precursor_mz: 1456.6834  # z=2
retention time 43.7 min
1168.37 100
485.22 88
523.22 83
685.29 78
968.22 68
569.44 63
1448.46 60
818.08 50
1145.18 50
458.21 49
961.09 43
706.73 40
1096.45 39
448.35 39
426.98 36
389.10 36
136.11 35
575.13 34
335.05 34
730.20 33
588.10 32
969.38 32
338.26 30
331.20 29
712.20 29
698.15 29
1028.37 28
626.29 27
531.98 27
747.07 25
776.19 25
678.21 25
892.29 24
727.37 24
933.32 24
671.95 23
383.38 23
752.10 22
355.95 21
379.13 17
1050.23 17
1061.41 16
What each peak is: imm(Y) (136.11); b4 (389.10); b5-18 (458.21); y3 (485.22); y5 (685.29)
Best candidate: [+42.0106]-SASTSTSTAASQDAC[+57.0215]YISLLGLAEYFR, uncertain
Neutral mass: 2911.352 Da

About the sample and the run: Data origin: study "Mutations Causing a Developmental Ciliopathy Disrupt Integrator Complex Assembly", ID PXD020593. Organisms in this study: Drosophila melanogaster and Homo sapiens. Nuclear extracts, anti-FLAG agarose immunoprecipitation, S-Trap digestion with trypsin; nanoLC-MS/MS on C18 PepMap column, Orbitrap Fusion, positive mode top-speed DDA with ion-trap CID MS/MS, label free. Proteins were cut into peptides with trypsin. Instrument for these spectra: Orbitrap Fusion. MS2 resolution: low (0.5 m/z tolerance).